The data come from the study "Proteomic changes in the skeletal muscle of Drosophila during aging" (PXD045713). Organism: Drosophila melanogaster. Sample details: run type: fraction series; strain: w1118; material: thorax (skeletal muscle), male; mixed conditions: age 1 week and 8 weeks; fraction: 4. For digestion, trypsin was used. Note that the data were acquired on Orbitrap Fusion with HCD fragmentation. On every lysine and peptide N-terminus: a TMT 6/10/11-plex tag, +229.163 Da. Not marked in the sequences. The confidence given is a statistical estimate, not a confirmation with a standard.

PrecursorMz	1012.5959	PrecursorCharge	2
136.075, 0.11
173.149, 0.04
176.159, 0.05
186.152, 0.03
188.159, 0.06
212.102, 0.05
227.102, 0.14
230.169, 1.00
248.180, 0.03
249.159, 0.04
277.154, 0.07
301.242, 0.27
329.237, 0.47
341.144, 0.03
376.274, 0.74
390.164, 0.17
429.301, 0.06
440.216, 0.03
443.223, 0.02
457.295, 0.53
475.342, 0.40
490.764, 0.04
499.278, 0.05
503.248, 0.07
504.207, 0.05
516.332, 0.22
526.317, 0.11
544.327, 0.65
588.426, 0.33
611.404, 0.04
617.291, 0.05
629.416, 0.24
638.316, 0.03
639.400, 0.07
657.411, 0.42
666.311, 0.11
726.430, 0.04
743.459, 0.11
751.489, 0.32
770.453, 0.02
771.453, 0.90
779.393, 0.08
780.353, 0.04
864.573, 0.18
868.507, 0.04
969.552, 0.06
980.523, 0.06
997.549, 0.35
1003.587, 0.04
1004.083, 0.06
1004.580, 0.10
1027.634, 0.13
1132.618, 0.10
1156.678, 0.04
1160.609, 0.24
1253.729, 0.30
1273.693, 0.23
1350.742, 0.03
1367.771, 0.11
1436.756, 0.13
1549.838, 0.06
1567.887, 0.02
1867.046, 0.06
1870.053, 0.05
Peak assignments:
376.274 y1
475.342 y2
588.426 y3
751.489 y4
864.573 y5
1027.634 y6
1156.678 y7
1253.729 y8
1367.771 y9
1567.887 y11
329.237 b1
457.295 b2
544.327 b3
657.411 b4
771.453 b5
868.507 b6
997.549 b7
1160.609 b8
1273.693 b9
1436.756 b10
1549.838 b11
1350.742 y9-17
526.317 b3-18
639.400 b4-18
980.523 b7-17
301.242 a1
429.301 a2
516.332 a3
629.416 a4
743.459 a5
969.552 a7
1132.618 a8
1003.587 p-18^2
1004.083 p-17^2
212.102 int(NP)
227.102 int(PE)
249.159 int(YL-28)
277.154 int(YL)
341.144 int(NPE)
390.164 int(PEY)
440.216 int(YLY)
443.223 int(QSIN)
503.248 int(PEYL)
504.207 int(NPEY)
666.311 int(PEYLY)
779.393 int(PEYLYL)
136.075 Y immonium
230.169 intact tag
1004.580 p-17^2 13C
Top hit: VQSINPEYLYLVK
Confidence in the match: 0.99
Molecular formula: C90[13C]8H156N18[15N]2O25 | Error: +0.6 ppm | Intensity explained: 94% | Bonds covered: 12 of 12 | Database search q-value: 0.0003 | Neutral mass: 2023.177 Da | Order taken from the database: none